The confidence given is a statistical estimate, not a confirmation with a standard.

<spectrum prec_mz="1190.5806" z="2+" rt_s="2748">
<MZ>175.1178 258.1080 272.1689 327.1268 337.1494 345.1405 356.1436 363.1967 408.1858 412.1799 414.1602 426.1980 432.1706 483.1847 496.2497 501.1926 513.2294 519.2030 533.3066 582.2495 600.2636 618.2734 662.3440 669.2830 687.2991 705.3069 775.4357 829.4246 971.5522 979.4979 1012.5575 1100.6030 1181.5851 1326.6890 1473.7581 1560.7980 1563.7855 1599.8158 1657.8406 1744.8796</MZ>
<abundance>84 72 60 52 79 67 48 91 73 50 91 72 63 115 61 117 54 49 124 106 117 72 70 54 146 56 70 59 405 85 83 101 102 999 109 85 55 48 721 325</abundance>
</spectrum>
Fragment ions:
175.12: y1
258.11: b3-H2O
345.14: b4-H2O
356.14: int. PEE
363.20: y3
432.17: b5-H2O
519.20: b6-H2O
533.31: y5
618.27: b7-H2O
662.34: y6
687.30: int. PSFPEE
705.31: b8-H2O
775.44: y7
829.42: y15^2+
971.55: y9
1100.60: y10
1181.59: prec-H2O^2+
1326.69: y12
1473.76: y13
1560.80: y14
1657.84: y15
1744.88: y16
ID: STSSSSVSPSFPEEPVLEAVSTR
Probability correct: 99%
Molecular formula: C101H162N26O40; Theoretical neutral mass: 2379.1442 Da; Error: +1.0 ppm; Matched intensity: 74%; Cleavages seen: 12 of 22; Neutral mass: 2379.147 Da

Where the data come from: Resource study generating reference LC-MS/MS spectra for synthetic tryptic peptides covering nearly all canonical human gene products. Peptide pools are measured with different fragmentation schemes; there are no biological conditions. Conditions of this sample: run type: standard. Dissociation method: HCD. Sample: chemically synthesised peptides.